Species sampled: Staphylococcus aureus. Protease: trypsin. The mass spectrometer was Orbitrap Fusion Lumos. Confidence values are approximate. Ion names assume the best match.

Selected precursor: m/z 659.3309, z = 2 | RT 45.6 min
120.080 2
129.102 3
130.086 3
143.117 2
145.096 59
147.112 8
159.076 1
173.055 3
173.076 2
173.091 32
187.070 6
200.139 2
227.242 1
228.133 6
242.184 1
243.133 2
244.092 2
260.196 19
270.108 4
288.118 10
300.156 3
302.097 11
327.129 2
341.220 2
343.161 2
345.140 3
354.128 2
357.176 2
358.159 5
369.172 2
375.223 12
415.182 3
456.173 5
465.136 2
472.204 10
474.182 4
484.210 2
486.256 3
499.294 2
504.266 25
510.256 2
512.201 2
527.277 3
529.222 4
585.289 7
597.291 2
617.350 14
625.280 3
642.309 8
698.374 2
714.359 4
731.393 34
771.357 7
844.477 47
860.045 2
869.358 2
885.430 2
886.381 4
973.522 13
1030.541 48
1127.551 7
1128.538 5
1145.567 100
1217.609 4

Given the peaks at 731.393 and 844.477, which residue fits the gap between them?
The match is leucine or isoleucine (L/I): gap 113.084, residue mass 113.084.

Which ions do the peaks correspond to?
129.102,y1-H2O
130.086,y1-NH3
145.096,a2
147.112,y1
159.076,AD-CO internal
173.055,DG internal
173.091,b2
187.070,AD internal
200.139,LN-CO internal
228.133,LN internal
242.184,y2-H2O
243.133,EL internal
244.092,ADG internal
260.196,y2
270.108,b3-H2O
288.118,b3
300.156,GEL internal
302.097,DGE internal
327.129,b4-H2O
341.220,LNI internal
345.140,b4
357.176,ELN internal
358.159,IED internal
375.223,y3
415.182,DGEL internal
456.173,b5-H2O
472.204,NIED internal
474.182,b5
486.256,y4-H2O
504.266,y4
617.350,y5
714.359,y6-NH3
731.393,y6
844.477,y7
973.522,y8
1030.541,y9
1127.551,y10-H2O
1128.538,y10-NH3
1145.567,y10

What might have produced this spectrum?
TADGELNIEDIK (confidence 99%)